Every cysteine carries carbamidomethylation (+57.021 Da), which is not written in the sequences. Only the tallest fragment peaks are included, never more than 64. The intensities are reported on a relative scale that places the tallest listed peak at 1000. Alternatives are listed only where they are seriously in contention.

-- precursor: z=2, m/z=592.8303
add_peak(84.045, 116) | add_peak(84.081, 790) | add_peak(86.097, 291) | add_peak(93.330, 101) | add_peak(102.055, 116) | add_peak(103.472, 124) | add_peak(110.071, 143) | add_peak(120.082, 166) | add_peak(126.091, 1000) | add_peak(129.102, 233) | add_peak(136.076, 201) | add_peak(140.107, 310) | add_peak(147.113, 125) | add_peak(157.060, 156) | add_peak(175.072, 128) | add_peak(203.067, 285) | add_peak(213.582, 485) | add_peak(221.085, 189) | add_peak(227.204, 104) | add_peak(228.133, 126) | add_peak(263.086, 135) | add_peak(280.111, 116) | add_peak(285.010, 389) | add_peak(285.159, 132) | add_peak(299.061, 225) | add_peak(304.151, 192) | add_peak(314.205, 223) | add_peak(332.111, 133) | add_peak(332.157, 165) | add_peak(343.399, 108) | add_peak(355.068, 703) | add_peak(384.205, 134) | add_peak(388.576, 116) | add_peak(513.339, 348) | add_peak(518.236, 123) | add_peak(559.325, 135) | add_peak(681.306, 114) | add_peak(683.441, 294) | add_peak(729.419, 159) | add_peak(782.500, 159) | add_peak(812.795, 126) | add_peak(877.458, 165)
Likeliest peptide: SDEAVK(+42.01)PLGVK
P(correct): 99%
Competing matches: n/a
PTMs: acetylation on K6 | Chemical formula: C52H89N13O18 | Monoisotopic mass: 1183.6449 Da | Cleavages seen: 6 of 10 | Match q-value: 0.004 | Protein match: Fatty acid synthase (Fasn, P19096) | Measured neutral mass: 1183.646 Da
Peaks accounted for:
y1 147.113
y5 513.339
y6 683.441
y7 782.500
b2 203.067
b3 332.111
y1-18 129.102
a2 175.072
imm E-18 84.045
imm K-17 84.081
imm L/I 86.097
imm E 102.055
imm K(ac)-17 126.091

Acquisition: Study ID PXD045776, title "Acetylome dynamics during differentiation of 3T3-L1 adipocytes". The material is from Mus musculus. Recorded for this sample: strain: 3T3-L1; material: differentiating adipocyte cells; extract: acetyl-lysine peptide immunoaffinity enrichment. The protein sample was treated with trypsin for digestion. Run on Q Exactive HF.